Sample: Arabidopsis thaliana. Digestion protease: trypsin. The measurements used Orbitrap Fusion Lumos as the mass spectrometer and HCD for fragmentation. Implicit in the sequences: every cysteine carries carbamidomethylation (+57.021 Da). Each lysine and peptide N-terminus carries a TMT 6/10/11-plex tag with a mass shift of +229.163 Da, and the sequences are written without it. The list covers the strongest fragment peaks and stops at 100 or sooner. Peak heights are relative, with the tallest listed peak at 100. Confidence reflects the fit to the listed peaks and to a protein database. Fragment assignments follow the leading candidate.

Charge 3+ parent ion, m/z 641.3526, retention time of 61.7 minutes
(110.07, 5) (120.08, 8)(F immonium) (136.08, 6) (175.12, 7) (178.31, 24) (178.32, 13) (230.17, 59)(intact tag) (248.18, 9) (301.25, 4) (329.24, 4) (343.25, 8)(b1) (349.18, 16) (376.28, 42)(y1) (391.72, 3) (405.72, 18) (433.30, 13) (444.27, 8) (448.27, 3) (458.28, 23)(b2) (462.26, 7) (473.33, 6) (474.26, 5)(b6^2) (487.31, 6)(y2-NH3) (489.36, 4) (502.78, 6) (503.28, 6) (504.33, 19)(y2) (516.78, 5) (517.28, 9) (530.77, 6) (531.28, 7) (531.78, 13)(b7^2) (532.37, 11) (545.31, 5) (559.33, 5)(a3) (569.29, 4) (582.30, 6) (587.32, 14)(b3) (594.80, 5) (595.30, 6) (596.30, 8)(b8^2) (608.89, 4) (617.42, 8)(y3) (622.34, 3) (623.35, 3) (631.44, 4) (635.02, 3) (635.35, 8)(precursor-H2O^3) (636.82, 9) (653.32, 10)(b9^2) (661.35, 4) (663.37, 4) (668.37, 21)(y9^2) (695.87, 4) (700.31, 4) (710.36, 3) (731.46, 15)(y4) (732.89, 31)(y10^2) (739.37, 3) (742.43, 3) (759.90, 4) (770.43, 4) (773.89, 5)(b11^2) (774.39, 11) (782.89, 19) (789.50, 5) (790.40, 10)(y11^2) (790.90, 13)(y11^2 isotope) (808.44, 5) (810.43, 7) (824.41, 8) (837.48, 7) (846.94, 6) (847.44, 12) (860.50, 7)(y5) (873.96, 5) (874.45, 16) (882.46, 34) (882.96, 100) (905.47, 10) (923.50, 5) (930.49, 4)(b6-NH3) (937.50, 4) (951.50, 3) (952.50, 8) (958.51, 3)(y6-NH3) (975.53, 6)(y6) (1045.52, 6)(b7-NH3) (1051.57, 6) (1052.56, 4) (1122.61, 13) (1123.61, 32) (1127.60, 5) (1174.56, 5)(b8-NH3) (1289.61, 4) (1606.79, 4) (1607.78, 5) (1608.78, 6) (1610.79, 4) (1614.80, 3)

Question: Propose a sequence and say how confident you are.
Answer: LDEFGRDENLQK (0.99)

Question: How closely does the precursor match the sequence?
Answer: The expected m/z is 641.3510, making the error +2.5 ppm.

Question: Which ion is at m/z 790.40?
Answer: m/z 790.40 is assigned as y11^2, that is, the last 11 residues (DEFGRDENLQK), charge 2+.

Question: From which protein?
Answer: Transcriptional repressor ILP1 (ILP1, Q9FNN3), residues 511 to 522 (shared; other genes: 1).

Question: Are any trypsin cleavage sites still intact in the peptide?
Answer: 1 left uncut: after R6.